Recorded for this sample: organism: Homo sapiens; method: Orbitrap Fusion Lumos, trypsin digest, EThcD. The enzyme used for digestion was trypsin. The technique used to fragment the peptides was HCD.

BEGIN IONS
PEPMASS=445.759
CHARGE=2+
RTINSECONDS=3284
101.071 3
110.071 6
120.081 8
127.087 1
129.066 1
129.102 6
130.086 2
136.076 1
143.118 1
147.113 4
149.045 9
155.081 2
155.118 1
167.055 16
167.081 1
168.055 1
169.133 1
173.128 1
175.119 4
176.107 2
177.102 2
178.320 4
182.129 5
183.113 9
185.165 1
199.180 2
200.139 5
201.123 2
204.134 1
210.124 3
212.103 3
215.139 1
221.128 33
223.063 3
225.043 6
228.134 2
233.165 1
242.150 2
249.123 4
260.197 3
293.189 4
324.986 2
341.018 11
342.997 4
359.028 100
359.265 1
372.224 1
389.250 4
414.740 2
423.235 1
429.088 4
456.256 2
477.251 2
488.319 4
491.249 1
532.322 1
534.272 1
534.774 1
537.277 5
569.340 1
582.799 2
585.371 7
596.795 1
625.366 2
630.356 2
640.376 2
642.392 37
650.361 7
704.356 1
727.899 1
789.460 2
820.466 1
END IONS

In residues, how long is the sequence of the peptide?
Residues: 8.

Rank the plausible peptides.
TFGPVTLR 99%

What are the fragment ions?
{"F immonium": 120.081, "y1": 175.119, "a2": 221.128, "b2": 249.123, "y5(2+)": 293.189, "y3-NH3": 372.224, "y3": 389.250, "y4": 488.319, "y5": 585.371, "y6-NH3": 625.366, "y6": 642.392, "y7": 789.460}
Probable co-eluting peptide: LRGEIAVLDIQDEKGK (4+, m/z 446.75): y1 147.113, y2 204.134, b4 456.256, b5 569.340, b6 640.376, y6 704.356